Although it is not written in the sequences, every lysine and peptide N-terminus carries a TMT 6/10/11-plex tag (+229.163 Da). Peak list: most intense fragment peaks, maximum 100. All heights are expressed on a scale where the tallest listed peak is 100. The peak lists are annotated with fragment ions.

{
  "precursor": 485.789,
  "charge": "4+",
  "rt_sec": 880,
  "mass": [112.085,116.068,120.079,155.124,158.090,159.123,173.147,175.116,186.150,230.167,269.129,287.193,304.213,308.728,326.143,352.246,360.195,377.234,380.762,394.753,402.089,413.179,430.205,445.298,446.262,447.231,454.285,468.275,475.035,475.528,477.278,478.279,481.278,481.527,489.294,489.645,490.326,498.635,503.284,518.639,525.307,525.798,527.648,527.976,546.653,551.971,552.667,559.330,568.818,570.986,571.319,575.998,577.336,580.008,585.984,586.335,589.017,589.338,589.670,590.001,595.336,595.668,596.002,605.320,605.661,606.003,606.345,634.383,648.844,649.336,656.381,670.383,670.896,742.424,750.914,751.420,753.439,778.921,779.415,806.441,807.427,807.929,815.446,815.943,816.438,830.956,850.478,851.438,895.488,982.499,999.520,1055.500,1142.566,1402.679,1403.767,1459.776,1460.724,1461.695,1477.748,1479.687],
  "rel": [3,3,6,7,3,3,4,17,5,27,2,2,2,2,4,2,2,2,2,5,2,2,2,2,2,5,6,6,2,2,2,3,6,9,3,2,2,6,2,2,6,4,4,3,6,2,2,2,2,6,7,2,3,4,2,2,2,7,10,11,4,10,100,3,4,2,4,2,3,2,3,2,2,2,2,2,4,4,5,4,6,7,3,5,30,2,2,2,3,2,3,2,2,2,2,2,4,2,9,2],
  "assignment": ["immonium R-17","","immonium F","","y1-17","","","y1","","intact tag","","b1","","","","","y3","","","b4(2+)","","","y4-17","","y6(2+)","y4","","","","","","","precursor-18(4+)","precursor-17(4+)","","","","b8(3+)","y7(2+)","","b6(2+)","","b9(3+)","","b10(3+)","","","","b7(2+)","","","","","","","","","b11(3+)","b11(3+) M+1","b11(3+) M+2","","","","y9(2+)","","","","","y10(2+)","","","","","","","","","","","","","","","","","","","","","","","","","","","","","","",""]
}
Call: GKSGFNSKSGQR, probability 99%
Chemical formula: C75[13C]12H145N22[15N]3O24
Monoisotopic mass: 1939.1208 Da
Bond coverage: 11 of 11
Neutral mass: 1939.127 Da

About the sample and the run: Organisms in this study: Homo sapiens and Rattus norvegicus. Cleavage enzyme: Arg-C. MS/MS on Orbitrap Fusion Lumos, fragmentation by HCD.